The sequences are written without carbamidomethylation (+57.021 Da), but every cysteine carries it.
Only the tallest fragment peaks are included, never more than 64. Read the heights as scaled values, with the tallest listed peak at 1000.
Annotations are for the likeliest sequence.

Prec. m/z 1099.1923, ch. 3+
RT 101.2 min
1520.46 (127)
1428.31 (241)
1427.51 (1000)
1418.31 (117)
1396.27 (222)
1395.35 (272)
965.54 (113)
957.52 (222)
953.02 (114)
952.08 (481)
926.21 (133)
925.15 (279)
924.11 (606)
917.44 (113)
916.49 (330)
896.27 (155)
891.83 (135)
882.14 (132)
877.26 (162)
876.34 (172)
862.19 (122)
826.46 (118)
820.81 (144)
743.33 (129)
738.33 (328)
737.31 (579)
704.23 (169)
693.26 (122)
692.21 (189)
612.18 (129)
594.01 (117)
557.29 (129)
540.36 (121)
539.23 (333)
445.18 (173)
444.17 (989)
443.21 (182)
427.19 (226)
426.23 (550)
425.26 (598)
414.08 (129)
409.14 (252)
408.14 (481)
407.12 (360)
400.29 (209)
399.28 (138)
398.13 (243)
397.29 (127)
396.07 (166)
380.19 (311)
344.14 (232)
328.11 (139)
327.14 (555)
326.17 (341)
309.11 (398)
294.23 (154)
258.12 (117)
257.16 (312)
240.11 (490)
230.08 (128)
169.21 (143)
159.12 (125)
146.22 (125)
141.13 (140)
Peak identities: y4+ at 444.17 | y7+ at 737.31 | y17++ at 924.11 | y27++ at 1427.51 | y27+++ at 952.08 | y29++ at 1520.46 | b2+ at 257.16 | b3+ at 344.14 | b4+ at 443.21 | b2-NH3+ at 240.11 | b3-H2O+ at 326.17 | b3-NH3+ at 327.14 | b4-H2O+ at 425.26 | y4+ iso1 at 445.18 | y7+ iso1 at 738.33
What it could be:
  QQSVPAASSYDSPMPPSM[+15.9949]EDRAPLPPVPAEK	85%
Modified residues: oxidation on M18; Elemental formula: C142H223N37O49S2; Calculated mass: 3294.5537 Da; Share of listed intensity explained: 43%; Bond coverage: 6 of 30; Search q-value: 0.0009; Order taken from the database: P5-M14, P15-L24, P25-V27, P28-K31

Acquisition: Digestion of the proteins employed trypsin. Peptides were fragmented with HCD. Low-resolution MS/MS; allow 0.5 m/z on fragment masses.